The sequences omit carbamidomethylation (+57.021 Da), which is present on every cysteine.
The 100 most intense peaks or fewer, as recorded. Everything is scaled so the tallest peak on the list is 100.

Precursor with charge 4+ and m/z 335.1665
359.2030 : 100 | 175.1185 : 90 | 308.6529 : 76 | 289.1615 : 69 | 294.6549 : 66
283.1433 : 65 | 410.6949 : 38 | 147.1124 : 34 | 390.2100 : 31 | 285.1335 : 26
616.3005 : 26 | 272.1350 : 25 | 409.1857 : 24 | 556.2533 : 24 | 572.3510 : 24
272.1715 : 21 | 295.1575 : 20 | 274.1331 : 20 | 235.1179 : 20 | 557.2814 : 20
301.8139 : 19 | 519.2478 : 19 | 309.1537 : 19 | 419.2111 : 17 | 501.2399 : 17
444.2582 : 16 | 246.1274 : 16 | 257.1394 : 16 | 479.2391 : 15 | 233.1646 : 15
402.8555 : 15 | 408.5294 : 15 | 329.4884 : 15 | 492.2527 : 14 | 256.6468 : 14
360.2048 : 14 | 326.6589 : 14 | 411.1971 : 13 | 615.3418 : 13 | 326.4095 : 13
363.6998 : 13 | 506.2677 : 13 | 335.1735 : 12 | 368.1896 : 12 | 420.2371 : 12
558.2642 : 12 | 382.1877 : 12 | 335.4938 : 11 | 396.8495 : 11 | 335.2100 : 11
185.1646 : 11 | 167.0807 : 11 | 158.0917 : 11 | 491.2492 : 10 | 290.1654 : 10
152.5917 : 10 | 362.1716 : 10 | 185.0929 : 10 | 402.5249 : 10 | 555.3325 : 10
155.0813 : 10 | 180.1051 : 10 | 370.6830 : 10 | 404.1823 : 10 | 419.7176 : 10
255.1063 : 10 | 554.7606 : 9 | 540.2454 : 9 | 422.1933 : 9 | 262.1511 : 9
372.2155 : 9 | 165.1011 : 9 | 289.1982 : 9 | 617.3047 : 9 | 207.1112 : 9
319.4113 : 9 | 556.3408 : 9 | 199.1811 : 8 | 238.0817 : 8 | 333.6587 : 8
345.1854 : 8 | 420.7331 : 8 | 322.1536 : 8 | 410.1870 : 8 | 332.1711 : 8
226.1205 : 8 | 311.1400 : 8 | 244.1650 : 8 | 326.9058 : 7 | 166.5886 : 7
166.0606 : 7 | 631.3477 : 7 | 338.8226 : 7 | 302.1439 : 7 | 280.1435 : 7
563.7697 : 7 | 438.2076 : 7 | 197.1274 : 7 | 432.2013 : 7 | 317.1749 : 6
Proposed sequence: PPHFHFGQTNR (confident)
Modified residues: none | Formula: C61H84N20O15 | Error: -4.2 ppm | Explained intensity: 34% | Bond coverage: 8 of 10 | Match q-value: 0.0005
Peaks accounted for: 175.12 = y1 | 308.65 = b5++ | 289.16 = y2 | 410.69 = b7++ | 390.21 = y3 | 616.30 = b5 | 272.14 = y2-NH3 | 274.13 = b7+++ | 557.28 = y5-H2O | 519.25 = int. PHFH | 309.15 = b5++ 13C | 501.24 = y4-NH3 | 479.24 = b4 | 411.20 = b7++ 13C | 558.26 = y5-NH3 | 382.19 = b6++ | 158.09 = y1-NH3 | 290.17 = y2 13C | 422.19 = int. HFH | 617.30 = b5 13C | 332.17 = b3 | 166.59 = b3++ | 563.77 = y9-NH3++ | 432.20 = int. FHF

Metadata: Sample source (organism): Cricetulus griseus. Sample conditions: strain: CHO-K1 (monoclonal antibody producing); material: cells; medium: SFM-II; treatment: temperature shift to 31 °C. Digestion: trypsin. The instrument was Orbitrap Eclipse, and the fragmentation method was HCD.